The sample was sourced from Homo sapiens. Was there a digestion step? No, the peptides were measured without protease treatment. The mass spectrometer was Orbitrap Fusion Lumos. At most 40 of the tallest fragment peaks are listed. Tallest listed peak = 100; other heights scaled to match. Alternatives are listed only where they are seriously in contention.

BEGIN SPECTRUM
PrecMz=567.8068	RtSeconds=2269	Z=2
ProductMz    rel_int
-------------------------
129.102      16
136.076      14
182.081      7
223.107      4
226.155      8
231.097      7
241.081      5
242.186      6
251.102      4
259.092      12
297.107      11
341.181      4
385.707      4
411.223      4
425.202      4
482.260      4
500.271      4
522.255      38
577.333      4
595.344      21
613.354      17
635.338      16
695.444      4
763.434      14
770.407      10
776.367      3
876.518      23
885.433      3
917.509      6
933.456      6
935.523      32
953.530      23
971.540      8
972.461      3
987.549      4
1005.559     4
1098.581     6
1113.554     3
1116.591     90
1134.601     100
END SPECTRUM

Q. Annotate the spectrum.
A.
- y1, 182.081
- y2, 297.107
- y3, 425.202
- y4, 522.255
- y5, 635.338
- y6, 763.434
- y7, 876.518
- y8, 1005.559
- b2, 259.092
- b4, 500.271
- b5, 613.354
- b8, 953.530
- y8-H2O, 987.549
- b2-H2O, 241.081
- b4-H2O, 482.260
- b5-H2O, 595.344
- b8-H2O, 935.523
- a2, 231.097
- parent, 1134.601
- PK internal, 226.155
- LK internal, 242.186
- PKD internal, 341.181
- imm Y, 136.076

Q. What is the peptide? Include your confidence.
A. {"EELKIPKDY": 0.99}
Further peaks fit a co-eluting peptide: YSDPYVKTY [z=2] - b2 251.102, y3 411.223, y6 770.407, y7 885.433, y8 972.461